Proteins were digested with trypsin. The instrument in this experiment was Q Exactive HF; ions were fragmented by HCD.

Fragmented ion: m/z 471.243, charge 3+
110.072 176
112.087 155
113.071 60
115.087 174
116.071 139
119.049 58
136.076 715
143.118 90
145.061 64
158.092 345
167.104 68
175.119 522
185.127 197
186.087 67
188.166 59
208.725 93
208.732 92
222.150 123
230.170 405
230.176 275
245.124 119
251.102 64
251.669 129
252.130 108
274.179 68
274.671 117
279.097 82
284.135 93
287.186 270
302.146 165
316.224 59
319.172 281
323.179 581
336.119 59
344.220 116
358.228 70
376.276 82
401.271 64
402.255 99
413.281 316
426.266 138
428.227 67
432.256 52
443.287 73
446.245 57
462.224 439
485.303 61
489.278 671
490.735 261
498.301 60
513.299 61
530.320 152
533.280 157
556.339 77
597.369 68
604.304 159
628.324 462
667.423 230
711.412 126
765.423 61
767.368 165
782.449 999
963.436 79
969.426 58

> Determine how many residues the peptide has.
Residues: 11.

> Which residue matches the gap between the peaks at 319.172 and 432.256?
Spacing 113.084 -> leucine or isoleucine (L/I), residue mass 113.084.

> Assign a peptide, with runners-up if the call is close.
(tmt)-GRSDYDGIGSR
Match confidence: 0.99

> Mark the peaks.
175.119 [y1] | 319.172 [y3] | 432.256 [y4] | 489.278 [y5] | 604.304 [y6] | 767.368 [y7] | 969.426 [y9] | 222.150 [b2^2] | 530.320 [b3] | 323.179 [b4^2] | 462.224 [b6^2] | 490.735 [b7^2] | 158.092 [y1-17] | 245.124 [y2-17] | 302.146 [y3-17] | 426.266 [b2-17] | 513.299 [b3-17] | 628.324 [b4-17] | 963.436 [b7-17] | 145.061 [int. GS] | 251.102 [int. DY-28] | 279.097 [int. DY] | 336.119 [int. YDG] | 112.087 [imm(R-17)] | 136.076 [imm(Y)] | 230.170 [tag ion]

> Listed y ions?
y1, y3, y4, y5, y6, y7 and y9.